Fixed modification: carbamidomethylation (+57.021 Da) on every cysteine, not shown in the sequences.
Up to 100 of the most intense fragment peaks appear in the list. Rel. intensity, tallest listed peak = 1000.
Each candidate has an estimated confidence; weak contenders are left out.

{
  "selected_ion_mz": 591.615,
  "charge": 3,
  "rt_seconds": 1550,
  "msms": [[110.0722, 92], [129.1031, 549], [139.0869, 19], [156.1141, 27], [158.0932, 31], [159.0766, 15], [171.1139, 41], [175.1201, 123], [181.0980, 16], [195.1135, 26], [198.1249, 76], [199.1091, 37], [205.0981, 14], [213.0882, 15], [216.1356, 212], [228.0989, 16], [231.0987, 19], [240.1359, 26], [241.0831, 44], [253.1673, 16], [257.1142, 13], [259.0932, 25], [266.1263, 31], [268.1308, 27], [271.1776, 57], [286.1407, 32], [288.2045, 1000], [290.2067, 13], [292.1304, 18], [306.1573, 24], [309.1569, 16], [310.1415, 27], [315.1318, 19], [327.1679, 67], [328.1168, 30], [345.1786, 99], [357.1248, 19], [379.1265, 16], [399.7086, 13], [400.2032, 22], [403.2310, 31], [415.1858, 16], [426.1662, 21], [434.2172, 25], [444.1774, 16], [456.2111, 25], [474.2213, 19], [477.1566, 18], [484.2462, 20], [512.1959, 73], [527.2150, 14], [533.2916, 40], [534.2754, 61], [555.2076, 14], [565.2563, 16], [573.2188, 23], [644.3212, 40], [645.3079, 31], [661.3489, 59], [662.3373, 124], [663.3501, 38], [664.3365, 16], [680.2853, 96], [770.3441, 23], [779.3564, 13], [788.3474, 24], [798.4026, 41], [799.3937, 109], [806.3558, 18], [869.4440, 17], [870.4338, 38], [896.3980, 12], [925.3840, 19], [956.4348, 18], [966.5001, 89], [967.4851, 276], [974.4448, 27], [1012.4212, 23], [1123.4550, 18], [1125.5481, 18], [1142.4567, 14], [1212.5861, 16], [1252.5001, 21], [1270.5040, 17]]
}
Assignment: SKEESSGTPAHQMN(deam)LR, probability 99%
Modified residues: deamidation on N14
Chemical formula: C71H117N23O28S
Monoisotopic mass: 1771.8159 Da
Matched intensity: 66%
Bond coverage: 13 of 15
Taxon: Homo sapiens
Precursor neutral mass: 1771.823 Da
Order not shown by the fragments: S1-K2, G7-T8
What each peak is: imm. H = 110.0722, y1-NH3 = 158.0932, internal GT = 159.0766, y1 = 175.1201, b2-H2O = 198.1249, b2-NH3 = 199.1091, b2 = 216.1356, internal EE-CO = 231.0987, internal EE-H2O = 241.0831, internal EE = 259.0932, internal HQ = 266.1263, y2-NH3 = 271.1776, y2 = 288.2045, internal PAH = 306.1573, b3-H2O = 327.1679, b3 = 345.1786, y6++ = 400.2032, y3 = 403.2310, internal PAHQ = 434.2172, b4-H2O = 456.2111, b4 = 474.2213, y8++ = 484.2462, internal HQMN(deam) = 512.1959, y4 = 534.2754, internal PAHQM = 565.2563, y5-NH3 = 645.3079, y5 = 662.3373, internal PAHQMN(deam) = 680.2853, y14-H2O++ = 770.3441, y14++ = 779.3564, b8-H2O = 788.3474, y6 = 799.3937, b8 = 806.3558, y7 = 870.4338, b10-H2O = 956.4348, y8 = 967.4851, b10 = 974.4448, y10 = 1125.5481, y11 = 1212.5861

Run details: The biological material was derived from Homo sapiens. Enzyme used for proteolysis: trypsin. Fragmented by HCD.